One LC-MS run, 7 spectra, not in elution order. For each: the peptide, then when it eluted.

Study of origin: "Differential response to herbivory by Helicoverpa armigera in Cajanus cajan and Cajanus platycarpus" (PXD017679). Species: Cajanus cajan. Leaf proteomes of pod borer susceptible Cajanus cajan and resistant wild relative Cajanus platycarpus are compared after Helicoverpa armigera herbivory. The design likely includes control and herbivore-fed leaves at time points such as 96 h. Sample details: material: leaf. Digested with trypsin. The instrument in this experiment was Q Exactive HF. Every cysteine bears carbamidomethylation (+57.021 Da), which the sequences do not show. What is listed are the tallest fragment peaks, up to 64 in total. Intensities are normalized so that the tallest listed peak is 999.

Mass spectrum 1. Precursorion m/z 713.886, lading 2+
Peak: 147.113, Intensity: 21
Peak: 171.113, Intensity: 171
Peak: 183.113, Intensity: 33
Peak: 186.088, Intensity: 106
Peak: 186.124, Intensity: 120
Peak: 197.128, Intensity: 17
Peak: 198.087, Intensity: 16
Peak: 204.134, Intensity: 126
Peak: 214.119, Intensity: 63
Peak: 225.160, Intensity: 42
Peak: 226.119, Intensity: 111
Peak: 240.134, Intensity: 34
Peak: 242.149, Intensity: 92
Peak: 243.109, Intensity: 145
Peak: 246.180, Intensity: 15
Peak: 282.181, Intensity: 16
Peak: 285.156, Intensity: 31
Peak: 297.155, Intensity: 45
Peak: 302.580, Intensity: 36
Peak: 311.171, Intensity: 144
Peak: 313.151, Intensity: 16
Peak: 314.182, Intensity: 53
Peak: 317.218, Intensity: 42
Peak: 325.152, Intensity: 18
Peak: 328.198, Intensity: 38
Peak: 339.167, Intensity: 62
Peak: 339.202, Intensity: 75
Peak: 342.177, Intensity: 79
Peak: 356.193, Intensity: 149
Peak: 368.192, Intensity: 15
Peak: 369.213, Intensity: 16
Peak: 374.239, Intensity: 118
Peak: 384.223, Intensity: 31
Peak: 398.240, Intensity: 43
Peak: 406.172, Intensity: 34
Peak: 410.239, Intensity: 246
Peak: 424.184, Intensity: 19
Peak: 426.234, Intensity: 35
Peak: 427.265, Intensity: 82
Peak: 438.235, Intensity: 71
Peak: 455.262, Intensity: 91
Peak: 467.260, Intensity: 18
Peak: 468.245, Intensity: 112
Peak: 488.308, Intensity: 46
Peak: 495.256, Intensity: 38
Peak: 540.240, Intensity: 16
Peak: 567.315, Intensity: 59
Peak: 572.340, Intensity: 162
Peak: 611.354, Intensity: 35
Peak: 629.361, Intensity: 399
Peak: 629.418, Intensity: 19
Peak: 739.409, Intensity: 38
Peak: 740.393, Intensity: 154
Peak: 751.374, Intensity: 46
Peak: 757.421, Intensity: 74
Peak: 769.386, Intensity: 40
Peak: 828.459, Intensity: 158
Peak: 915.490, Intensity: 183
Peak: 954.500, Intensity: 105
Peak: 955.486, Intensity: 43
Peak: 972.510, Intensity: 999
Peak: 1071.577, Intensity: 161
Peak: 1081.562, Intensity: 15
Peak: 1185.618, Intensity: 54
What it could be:
* LGANVGSAQGPTGLGK, 99%
Matched peaks:
- 147.113: y1
- 171.113: b2
- 186.088: int AN
- 186.124: y2-H2O
- 204.134: y2
- 214.119: int NV
- 242.149: b3
- 243.109: int GAN
- 285.156: int ANV
- 313.151: int GPTG
- 317.218: y3
- 328.198: a4
- 339.167: b4-NH3
- 342.177: int GANV
- 356.193: b4
- 369.213: int PTGL
- 374.239: y4
- 426.234: int PTGLG
- 427.265: a5
- 438.235: b5-NH3
- 455.262: b5
- 495.256: b6-NH3
- 572.340: y6
- 611.354: y7-H2O
- 629.361: y7
- 739.409: y8-H2O
- 740.393: y8-NH3
- 757.421: y8
- 828.459: y9
- 915.490: y10
- 954.500: y11-H2O
- 955.486: y11-NH3
- 972.510: y11
- 1071.577: y12
- 1185.618: y13
tR = 47.1 min

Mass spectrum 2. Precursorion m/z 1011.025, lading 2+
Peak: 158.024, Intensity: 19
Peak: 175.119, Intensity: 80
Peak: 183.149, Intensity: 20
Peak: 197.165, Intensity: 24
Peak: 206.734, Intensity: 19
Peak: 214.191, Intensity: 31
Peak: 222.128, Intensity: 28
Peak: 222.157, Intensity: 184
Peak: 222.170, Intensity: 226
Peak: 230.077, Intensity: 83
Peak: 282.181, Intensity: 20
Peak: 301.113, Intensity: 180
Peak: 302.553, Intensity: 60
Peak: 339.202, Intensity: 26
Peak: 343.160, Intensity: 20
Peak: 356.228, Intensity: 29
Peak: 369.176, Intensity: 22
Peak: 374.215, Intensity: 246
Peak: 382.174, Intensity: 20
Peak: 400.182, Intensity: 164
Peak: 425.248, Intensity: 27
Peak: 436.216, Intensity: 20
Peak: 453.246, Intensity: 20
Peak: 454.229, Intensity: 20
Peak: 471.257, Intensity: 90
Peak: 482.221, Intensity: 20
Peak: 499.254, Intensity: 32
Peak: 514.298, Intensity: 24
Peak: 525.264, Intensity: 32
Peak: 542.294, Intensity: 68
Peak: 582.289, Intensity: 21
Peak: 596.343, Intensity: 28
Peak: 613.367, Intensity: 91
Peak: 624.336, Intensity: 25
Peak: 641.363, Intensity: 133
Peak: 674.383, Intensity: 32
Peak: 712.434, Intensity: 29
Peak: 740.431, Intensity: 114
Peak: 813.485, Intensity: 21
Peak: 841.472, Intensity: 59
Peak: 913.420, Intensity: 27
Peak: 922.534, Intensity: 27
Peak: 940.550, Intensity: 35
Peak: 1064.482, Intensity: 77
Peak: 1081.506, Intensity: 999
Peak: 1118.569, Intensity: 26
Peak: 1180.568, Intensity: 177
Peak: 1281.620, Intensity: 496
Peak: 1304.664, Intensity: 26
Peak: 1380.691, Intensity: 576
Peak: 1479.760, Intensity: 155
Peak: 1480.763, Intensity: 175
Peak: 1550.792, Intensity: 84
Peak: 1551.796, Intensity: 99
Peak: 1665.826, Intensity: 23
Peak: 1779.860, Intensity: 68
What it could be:
* KINDAVVTVPAYFNDAQR, 99%
Matched peaks:
- 175.119: y1
- 214.191: a2
- 230.077: int ND
- 301.113: int NDA
- 339.202: b3-NH3
- 343.160: int IND
- 356.228: b3
- 374.215: y3
- 382.174: int AYF
- 400.182: int NDAV
- 453.246: b4-H2O
- 454.229: b4-NH3
- 471.257: b4
- 514.298: a5
- 525.264: b5-NH3
- 542.294: b5
- 613.367: a6
- 624.336: b6-NH3
- 641.363: b6
- 712.434: a7
- 740.431: b7
- 813.485: a8
- 841.472: b8
- 913.420: y7
- 922.534: b9-H2O
- 940.550: b9
- 1064.482: y9-NH3
- 1081.506: y9
- 1180.568: y10
- 1281.620: y11
- 1380.691: y12
- 1479.760: y13
- 1480.763: y13 iso1
- 1550.792: y14
- 1551.796: y14 iso1
- 1665.826: y15
- 1779.860: y16
tR = 72.9 min

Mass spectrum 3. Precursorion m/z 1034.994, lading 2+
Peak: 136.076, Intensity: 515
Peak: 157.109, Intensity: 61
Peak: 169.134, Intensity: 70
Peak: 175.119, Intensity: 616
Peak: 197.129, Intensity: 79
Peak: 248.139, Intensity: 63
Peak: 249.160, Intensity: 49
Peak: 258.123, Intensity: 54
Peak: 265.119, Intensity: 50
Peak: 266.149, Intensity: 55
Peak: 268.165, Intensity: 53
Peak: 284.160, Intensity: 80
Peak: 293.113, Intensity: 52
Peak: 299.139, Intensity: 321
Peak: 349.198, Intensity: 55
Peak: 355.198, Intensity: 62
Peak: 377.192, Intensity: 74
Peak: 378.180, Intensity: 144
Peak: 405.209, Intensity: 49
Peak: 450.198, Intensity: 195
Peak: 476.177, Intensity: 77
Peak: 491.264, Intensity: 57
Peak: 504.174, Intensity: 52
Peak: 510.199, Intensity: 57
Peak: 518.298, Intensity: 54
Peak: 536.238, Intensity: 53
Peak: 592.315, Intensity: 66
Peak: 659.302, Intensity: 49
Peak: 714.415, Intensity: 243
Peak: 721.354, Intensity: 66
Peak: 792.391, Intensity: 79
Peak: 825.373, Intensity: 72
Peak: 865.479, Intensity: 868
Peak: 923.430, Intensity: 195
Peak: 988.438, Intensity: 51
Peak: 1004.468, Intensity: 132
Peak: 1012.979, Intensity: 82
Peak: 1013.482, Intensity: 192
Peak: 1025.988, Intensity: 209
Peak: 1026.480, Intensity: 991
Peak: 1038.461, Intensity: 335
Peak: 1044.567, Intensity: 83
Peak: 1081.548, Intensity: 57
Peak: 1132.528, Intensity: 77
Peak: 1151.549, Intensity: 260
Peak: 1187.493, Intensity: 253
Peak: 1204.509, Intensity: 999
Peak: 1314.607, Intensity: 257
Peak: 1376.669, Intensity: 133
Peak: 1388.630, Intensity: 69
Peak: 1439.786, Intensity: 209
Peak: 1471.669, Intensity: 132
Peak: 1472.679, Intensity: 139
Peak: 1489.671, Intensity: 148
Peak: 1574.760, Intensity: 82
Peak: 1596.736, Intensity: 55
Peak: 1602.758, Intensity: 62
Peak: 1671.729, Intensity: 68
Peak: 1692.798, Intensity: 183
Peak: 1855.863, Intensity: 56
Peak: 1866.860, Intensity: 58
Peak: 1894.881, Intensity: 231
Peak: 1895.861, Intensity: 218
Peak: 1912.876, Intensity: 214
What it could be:
* RGYPGYMYTDLATIYER, 99%
Matched peaks:
- 136.076: immonium Y
- 157.109: y1-H2O
- 175.119: y1
- 265.119: int YT
- 293.113: int YE
- 349.198: a3
- 377.192: b3
- 450.198: y3-NH3
- 536.238: b9-H2O 2+
- 659.302: b11 2+
- 825.373: b7
- 865.479: y7
- 988.438: b8
- 1025.988: parent-H2O 2+
- 1026.480: parent-NH3 2+
- 1081.548: y9
- 1187.493: b10-NH3
- 1204.509: b10
- 1388.630: b12
- 1471.669: b13-H2O
- 1472.679: b13-H2O iso1
- 1489.671: b13
- 1574.760: a14
- 1602.758: b14
- 1692.798: y14
- 1855.863: y15
- 1894.881: b16
- 1895.861: y16-NH3
- 1912.876: y16
tR = 82.1 min

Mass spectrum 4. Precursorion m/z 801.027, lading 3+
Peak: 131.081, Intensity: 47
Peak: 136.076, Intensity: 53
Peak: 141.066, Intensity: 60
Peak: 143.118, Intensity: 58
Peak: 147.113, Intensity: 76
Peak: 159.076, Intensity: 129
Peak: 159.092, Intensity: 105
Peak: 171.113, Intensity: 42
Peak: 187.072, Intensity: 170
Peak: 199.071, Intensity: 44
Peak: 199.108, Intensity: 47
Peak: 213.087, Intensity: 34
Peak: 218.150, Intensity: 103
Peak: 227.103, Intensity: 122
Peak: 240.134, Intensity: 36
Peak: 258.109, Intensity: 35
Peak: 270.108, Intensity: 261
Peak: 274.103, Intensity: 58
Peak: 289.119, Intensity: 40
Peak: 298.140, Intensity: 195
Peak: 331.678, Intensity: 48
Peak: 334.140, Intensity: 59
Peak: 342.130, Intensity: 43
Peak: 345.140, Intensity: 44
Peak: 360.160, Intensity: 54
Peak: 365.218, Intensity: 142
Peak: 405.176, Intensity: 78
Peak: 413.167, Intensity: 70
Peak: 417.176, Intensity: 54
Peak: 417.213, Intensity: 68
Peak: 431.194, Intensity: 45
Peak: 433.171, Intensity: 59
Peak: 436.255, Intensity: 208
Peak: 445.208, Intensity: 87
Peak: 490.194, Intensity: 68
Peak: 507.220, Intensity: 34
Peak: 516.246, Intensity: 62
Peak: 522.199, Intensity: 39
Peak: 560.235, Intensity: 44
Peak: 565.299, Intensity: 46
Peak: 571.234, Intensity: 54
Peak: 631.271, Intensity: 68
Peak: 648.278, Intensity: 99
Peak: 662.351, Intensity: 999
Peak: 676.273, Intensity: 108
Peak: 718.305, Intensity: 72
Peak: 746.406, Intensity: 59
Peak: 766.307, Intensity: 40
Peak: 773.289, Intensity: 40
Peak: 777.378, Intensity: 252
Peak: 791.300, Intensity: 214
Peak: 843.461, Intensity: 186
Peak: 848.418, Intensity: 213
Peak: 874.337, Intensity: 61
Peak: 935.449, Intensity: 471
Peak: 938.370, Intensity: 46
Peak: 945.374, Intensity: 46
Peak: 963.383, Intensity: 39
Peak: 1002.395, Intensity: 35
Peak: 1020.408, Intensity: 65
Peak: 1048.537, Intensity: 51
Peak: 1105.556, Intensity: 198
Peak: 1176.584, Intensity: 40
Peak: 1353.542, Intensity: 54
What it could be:
* GEFPGDYGWDTAGLSADPEAFAK, 99%
Matched peaks:
- 136.076: immonium Y
- 143.118: int GL-CO
- 147.113: y1
- 159.076: a2
- 159.092: immonium W
- 171.113: int GL
- 187.072: b2
- 199.108: int PE-CO
- 213.087: int DP
- 218.150: y2
- 227.103: int PE
- 270.108: int PGD
- 274.103: int SAD
- 298.140: int PEA
- 331.678: y6 2+
- 334.140: b3
- 342.130: int DPE
- 345.140: int DTAG
- 365.218: y3
- 413.167: int ADPE
- 417.176: int FPGD
- 431.194: b4
- 433.171: int PGDY
- 436.255: y4
- 445.208: int PEAF
- 490.194: int PGDYG
- 516.246: int PEAFA
- 522.199: int DYGW
- 565.299: y5
- 662.351: y6
- 676.273: int PGDYGW
- 766.307: b7
- 777.378: y7
- 848.418: y8
- 935.449: y9
- 1048.537: y10
- 1105.556: y11
- 1176.584: y12
- 1353.542: b13
tR = 94.5 min

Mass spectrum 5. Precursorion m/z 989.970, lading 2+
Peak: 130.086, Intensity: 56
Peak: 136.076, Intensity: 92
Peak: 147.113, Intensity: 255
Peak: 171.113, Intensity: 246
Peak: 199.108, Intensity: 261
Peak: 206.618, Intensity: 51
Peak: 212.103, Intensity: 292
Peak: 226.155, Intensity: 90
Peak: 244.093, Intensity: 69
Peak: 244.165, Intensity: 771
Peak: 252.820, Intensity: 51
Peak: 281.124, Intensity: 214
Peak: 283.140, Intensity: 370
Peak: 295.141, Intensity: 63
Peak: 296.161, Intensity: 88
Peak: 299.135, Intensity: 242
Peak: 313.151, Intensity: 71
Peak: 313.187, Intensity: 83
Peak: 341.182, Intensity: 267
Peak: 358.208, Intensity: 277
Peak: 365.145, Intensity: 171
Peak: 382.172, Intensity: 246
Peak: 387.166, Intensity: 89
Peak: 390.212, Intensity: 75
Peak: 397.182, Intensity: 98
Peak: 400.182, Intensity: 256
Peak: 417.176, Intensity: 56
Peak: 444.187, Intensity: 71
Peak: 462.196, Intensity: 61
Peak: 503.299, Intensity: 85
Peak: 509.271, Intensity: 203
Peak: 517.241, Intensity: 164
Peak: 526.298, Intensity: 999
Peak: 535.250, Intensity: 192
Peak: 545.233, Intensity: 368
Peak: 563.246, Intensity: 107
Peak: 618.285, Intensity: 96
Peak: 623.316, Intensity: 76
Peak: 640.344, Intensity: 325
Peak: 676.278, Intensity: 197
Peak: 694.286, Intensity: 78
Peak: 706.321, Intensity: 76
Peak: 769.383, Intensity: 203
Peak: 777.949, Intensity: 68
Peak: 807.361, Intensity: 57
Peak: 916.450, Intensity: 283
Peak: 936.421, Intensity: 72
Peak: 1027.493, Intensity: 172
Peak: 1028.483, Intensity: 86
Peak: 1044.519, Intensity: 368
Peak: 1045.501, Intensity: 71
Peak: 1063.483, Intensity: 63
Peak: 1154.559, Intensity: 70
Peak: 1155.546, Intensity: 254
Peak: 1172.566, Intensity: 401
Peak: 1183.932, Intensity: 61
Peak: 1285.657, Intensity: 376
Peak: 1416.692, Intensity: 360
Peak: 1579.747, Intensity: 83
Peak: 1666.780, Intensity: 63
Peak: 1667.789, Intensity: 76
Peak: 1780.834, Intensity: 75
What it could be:
* TPNAYM[Oxidation]LQQFENPANPK, 90%
* TP[Oxidation]NAYMLQQFENPANPK, 5%
Matched peaks (top candidate):
- 130.086: y1-NH3
- 136.076: immonium Y
- 147.113: y1
- 171.113: a2
- 199.108: b2
- 212.103: int PN
- 226.155: y2-H2O
- 244.093: int EN
- 244.165: y2
- 283.140: int PNA
- 295.141: b3-H2O
- 313.151: b3
- 341.182: y3-NH3
- 358.208: y3
- 397.182: int NPAN
- 509.271: y5-NH3
- 517.241: int M[Oxidation]LQQ
- 526.298: y5
- 623.316: y6-NH3
- 640.344: y6
- 676.278: b6-H2O
- 694.286: b6
- 706.321: int PNAYM[Oxidation]L
- 769.383: y7
- 807.361: b7
- 916.450: y8
- 1027.493: y9-NH3
- 1044.519: y9
- 1063.483: b9
- 1154.559: y10-H2O
- 1155.546: y10-NH3
- 1172.566: y10
- 1285.657: y11
- 1666.780: y14
- 1667.789: y14 iso1
- 1780.834: y15
tR = 73.2 min

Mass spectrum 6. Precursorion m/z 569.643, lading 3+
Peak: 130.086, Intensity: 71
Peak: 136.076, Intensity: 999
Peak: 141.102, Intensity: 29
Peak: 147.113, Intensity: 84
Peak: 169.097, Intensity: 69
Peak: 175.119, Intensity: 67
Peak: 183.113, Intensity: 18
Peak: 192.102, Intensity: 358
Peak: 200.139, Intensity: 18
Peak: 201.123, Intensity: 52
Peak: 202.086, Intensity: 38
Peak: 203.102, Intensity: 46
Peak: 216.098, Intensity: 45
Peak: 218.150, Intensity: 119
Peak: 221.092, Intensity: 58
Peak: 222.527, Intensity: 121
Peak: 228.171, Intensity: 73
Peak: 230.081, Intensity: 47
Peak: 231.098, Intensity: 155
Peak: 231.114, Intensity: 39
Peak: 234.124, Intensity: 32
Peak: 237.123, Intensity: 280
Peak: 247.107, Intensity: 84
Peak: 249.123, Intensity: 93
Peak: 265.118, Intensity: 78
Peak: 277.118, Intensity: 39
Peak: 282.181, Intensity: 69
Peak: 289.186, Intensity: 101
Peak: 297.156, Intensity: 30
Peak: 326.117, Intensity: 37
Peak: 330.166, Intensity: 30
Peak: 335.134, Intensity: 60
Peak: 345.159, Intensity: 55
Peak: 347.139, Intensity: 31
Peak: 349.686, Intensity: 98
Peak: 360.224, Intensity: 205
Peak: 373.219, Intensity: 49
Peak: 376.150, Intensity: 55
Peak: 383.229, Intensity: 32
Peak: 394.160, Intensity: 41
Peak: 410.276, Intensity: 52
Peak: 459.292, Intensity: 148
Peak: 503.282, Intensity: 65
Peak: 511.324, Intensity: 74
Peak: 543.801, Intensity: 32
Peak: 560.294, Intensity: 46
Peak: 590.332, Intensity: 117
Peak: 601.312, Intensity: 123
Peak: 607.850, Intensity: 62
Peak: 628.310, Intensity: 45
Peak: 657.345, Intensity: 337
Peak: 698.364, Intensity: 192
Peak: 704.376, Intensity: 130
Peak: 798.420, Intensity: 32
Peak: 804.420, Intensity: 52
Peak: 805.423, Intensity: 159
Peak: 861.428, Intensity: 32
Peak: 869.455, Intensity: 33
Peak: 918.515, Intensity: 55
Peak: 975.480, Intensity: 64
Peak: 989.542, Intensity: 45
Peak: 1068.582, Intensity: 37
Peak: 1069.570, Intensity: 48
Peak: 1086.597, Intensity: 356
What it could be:
* YTEVKPALTNMVAAAK, 99%
Matched peaks:
- 130.086: y1-NH3
- 136.076: immonium Y
- 141.102: int PA-CO
- 147.113: y1
- 169.097: int PA
- 200.139: y2-H2O
- 201.123: y2-NH3
- 203.102: int TE-CO
- 216.098: int TN
- 218.150: y2
- 228.171: int VK
- 231.098: int TE
- 231.114: int MV
- 237.123: a2
- 247.107: b2-H2O
- 265.118: b2
- 282.181: int PAL
- 289.186: y3
- 330.166: int TEV
- 345.159: int NMV
- 347.139: int TNM
- 360.224: y4
- 376.150: b3-H2O
- 383.229: int PALT
- 394.160: b3
- 410.276: int KPAL
- 459.292: y5
- 543.801: y11 2+
- 590.332: y6
- 607.850: y12 2+
- 628.310: int PALTNM
- 704.376: y7
- 805.423: y8
- 918.515: y9
- 989.542: y10
- 1068.582: y11-H2O
- 1069.570: y11-NH3
- 1086.597: y11
tR = 62.8 min

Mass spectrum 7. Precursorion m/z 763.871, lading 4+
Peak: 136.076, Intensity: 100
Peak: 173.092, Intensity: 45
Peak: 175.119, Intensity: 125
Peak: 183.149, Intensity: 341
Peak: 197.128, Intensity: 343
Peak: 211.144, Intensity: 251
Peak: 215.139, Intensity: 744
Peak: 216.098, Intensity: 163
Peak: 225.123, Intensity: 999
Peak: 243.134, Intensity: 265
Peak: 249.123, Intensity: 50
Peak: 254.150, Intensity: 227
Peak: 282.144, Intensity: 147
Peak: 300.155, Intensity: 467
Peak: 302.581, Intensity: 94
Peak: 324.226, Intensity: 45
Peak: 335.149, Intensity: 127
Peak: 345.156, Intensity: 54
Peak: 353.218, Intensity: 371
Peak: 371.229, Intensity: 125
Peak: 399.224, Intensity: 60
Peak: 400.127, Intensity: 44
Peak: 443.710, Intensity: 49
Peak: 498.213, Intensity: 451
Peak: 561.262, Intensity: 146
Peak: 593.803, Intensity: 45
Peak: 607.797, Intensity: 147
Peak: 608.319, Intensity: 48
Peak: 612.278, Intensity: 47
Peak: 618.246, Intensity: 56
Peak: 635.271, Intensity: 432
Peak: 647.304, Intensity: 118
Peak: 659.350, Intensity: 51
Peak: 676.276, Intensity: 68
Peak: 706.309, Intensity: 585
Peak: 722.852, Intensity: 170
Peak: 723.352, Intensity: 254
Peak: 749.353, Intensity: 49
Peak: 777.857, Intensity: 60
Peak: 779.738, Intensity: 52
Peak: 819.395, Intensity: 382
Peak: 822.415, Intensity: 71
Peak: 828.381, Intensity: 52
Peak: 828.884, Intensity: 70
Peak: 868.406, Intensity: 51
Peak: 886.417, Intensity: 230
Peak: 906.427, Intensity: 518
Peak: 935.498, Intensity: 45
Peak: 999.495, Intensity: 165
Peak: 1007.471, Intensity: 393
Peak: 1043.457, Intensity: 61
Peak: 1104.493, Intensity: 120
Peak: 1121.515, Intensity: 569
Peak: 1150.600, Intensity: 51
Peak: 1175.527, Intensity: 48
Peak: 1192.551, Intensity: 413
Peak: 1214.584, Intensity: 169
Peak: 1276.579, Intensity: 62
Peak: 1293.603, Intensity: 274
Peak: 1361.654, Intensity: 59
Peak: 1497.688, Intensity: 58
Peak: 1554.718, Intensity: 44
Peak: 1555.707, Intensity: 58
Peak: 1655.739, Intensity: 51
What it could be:
* ELGVPIIM[Oxidation]HDYLTGGFTANTSLAHYCR, 99%
Matched peaks:
- 136.076: immonium Y
- 173.092: int TA
- 175.119: y1
- 183.149: int PI-CO
- 197.128: int VP
- 211.144: int PI
- 215.139: a2
- 216.098: int NT
- 225.123: b2-H2O
- 243.134: b2
- 249.123: int FT
- 254.150: int GVP
- 282.144: b3-H2O
- 300.155: b3
- 324.226: int PII
- 335.149: y2
- 371.229: a4
- 399.224: b4
- 400.127: int M[Oxidation]HD
- 498.213: y3
- 561.262: y9 2+
- 608.319: int PIIM[Oxidation]H
- 618.246: y4-NH3
- 635.271: y4
- 647.304: y11 2+
- 706.309: y5
- 723.352: int PIIM[Oxidation]HD
- 749.353: y13 2+
- 777.857: y14 2+
- 819.395: y6
- 828.381: y15 2+
- 828.884: y15 2+ iso1
- 906.427: y7
- 1007.471: y8
- 1104.493: y9-NH3
- 1121.515: y9
- 1175.527: y10-NH3
- 1192.551: y10
- 1276.579: y11-NH3
- 1293.603: y11
- 1497.688: y13
- 1554.718: y14
tR = 99.2 min